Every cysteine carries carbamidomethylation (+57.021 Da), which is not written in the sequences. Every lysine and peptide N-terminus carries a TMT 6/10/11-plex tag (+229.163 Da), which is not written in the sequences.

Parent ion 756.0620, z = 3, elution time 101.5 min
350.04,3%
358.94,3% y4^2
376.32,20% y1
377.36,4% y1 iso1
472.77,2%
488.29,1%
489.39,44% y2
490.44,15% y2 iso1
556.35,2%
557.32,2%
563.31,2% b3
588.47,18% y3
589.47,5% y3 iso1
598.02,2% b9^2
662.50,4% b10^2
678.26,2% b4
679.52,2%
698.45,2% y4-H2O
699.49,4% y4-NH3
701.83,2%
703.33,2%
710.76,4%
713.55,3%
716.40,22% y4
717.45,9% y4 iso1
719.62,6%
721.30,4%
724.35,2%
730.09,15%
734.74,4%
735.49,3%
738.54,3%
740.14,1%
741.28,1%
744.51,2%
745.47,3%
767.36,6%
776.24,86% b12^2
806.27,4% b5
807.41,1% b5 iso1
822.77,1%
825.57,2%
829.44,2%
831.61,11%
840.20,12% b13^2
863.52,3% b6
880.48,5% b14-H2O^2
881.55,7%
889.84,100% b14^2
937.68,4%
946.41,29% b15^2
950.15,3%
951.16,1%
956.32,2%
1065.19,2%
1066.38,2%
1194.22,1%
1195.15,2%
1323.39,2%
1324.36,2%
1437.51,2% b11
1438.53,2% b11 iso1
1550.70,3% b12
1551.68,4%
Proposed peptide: GEFDQGSDEENIQVLK
Estimated probability: 99%
Not ruled out: none
Modifications: only the fixed ones; Formula: C92[13C]8H158N22[15N]2O35; Calculated monoisotopic mass: 2265.1531 Da; Explained intensity: 77%; Peptide ends: one end was not made by the enzyme; Stretches of unproven order: G1-F3, S7-E9

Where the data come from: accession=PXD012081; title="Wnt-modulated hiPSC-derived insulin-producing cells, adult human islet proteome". Source species: Homo sapiens. The peptides come from proteins digested with trypsin. Instrument: Orbitrap Fusion; fragmentation: CID. Fragments were measured at unit resolution, so match them within 0.5 m/z.